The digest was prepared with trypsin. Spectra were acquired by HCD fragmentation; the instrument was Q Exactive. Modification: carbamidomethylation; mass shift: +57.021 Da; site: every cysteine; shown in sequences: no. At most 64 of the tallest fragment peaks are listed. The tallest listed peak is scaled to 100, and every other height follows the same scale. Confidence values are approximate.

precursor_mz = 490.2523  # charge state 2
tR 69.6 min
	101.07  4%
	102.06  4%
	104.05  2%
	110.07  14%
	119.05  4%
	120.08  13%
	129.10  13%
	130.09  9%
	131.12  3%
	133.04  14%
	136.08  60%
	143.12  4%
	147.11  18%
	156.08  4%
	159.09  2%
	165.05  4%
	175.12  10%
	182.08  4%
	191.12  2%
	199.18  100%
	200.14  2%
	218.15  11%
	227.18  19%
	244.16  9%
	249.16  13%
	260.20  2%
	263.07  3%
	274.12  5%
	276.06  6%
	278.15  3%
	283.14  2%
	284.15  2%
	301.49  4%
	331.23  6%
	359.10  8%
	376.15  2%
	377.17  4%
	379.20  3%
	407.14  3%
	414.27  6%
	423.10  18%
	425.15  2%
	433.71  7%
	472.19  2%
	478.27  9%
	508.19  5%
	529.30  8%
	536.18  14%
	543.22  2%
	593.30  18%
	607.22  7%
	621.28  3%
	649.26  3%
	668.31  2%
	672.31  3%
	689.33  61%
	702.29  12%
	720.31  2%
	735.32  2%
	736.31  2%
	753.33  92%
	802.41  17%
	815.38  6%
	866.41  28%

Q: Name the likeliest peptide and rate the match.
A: LLCDM[Oxidation]IAK
Posterior probability: 0.99

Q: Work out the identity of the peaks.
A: 147.11: y1 | 218.15: y2 | 331.23: y3 | 478.27: y4 | 593.30: y5 | 753.33: y6 | 377.17: y6 2+ | 866.41: y7 | 433.71: y7 2+ | 227.18: b2 | 649.26: b5 | 129.10: y1-H2O | 130.09: y1-NH3 | 200.14: y2-H2O | 529.30: y5-CH4SO | 689.33: y6-CH4SO | 735.32: y6-H2O | 802.41: y7-CH4SO | 815.38: b7-H2O | 199.18: a2 | 263.07: DM[Oxidation] internal | 274.12: LC internal | 276.06: CD internal | 376.15: DM[Oxidation]I internal | 423.10: CDM[Oxidation] internal | 536.18: LCDM[Oxidation] internal | 104.05: imm. M | 133.04: imm. C(cam)

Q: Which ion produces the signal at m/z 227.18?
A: The signal at m/z 227.18 is annotated b2: the first 2 residues (LL), charge 1+.